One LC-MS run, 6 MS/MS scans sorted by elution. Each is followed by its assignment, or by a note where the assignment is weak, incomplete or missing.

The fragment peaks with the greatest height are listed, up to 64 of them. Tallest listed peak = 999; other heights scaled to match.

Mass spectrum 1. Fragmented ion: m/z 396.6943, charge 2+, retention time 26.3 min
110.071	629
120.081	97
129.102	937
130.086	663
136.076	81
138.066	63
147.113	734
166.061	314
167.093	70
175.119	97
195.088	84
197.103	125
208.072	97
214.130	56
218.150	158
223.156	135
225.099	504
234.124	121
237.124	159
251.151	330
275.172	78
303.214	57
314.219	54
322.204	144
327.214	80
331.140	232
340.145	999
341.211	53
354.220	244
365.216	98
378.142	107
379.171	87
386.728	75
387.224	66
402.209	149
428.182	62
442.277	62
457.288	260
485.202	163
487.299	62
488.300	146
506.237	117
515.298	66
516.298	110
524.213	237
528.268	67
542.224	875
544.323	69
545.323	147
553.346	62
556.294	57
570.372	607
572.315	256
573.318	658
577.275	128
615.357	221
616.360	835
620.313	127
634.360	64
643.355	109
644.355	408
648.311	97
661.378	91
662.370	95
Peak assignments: no assignments
Proposed peptide: no reliable match

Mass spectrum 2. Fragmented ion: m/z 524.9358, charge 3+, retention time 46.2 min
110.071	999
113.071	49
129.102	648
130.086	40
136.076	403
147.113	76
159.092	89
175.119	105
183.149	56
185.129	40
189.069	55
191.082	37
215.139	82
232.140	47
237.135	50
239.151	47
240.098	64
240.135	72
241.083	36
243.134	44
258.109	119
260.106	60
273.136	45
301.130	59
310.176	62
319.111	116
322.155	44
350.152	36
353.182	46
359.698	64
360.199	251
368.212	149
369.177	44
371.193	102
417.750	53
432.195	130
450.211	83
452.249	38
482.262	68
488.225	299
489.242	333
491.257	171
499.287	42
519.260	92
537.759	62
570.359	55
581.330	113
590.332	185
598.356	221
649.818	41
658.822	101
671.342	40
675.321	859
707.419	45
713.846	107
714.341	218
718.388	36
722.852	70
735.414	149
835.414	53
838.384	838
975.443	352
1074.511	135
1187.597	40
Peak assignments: no assignments
Proposed peptide: no confident match

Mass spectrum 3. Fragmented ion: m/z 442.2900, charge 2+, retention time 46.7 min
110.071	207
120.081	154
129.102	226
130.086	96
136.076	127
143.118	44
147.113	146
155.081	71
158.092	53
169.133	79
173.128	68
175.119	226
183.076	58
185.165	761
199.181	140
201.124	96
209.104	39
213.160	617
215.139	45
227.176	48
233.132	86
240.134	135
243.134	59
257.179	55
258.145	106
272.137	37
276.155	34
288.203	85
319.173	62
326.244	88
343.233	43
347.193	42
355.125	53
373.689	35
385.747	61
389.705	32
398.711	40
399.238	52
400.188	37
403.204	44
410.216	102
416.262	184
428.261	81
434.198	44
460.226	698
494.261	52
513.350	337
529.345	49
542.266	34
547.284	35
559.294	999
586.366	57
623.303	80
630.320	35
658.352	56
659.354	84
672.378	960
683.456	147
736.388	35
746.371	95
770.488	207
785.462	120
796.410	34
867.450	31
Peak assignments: {"175.119": "y1 +R", "513.350": "y4 +PLK", "257.179": "y4++", "683.456": "y6 +GL", "770.488": "y7 +S", "385.747": "y7++", "201.124": "b2 +LS", "258.145": "b3 +G", "158.092": "y1-NH3", "240.134": "b3-H2O", "173.128": "a2"}
Proposed peptide: LSGLPLKR
Estimated probability: 0.70
Close rivals: other [0.30]
Probably co-isolated: VLIVGNGGR (2+), giving b2 213.160, b3 326.244, y4 403.204, y5 460.226, y6 559.294, y7 672.378, y8 785.462

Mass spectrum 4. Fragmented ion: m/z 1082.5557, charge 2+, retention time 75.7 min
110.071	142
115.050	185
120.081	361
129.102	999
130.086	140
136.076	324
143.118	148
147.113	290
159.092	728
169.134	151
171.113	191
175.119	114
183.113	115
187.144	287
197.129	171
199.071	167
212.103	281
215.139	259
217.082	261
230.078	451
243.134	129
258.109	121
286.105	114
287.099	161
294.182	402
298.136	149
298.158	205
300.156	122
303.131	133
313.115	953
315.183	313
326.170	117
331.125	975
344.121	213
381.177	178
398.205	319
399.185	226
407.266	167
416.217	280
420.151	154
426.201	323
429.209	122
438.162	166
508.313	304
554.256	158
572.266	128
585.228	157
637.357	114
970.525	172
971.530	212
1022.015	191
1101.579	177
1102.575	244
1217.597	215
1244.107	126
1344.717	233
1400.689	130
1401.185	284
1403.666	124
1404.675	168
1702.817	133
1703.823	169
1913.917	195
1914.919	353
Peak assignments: {"147.113": "y1 +K", "508.313": "y4 +LFT", "1344.717": "y12", "230.078": "b2 +ND", "287.099": "b3 +G", "344.121": "b4 +G", "129.102": "y1-H2O", "130.086": "y1-NH3", "120.081": "imm F", "136.076": "imm Y"}
Proposed peptide: NDGGIVYTPYGGYVISLFTK
Estimated probability: 0.40
Close rivals: other [0.60]
Probably co-isolated: GGDTIGSGIEGAWKPNPTTWDMGYLETLFK (3+), giving b2 115.050, y2 294.182, b4 331.125, y3 407.266, y5 637.357, y8 970.525

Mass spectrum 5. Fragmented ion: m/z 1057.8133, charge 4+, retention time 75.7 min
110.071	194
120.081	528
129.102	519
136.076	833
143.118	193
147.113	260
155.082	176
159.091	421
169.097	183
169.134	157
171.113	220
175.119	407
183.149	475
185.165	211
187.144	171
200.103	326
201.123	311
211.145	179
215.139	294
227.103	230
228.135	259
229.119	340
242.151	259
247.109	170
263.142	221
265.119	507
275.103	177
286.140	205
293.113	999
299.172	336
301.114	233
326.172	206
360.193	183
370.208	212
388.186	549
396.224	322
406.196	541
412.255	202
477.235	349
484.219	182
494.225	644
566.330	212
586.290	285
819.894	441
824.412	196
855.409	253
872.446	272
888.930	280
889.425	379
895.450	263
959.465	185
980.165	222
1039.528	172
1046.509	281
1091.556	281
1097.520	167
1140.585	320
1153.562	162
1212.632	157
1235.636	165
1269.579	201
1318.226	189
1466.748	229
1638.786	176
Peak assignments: no assignments
Proposed peptide: no peptide assigned

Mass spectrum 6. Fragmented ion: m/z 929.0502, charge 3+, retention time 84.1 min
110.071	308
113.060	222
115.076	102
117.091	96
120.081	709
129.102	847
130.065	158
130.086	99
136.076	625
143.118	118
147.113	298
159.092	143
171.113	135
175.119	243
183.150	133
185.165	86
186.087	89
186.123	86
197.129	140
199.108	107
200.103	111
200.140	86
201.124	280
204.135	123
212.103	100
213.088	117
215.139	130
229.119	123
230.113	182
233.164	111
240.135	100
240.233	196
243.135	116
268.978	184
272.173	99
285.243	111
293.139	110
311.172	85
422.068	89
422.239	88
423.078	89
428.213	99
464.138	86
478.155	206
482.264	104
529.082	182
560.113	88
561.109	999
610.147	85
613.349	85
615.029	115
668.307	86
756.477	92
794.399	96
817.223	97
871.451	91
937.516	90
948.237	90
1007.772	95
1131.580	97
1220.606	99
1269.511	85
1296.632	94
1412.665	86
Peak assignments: no assignments
Proposed peptide: no peptide assigned

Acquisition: Peptides were produced with trypsin as the protease. Data were collected with HCD fragmentation on Orbitrap Exploris 480.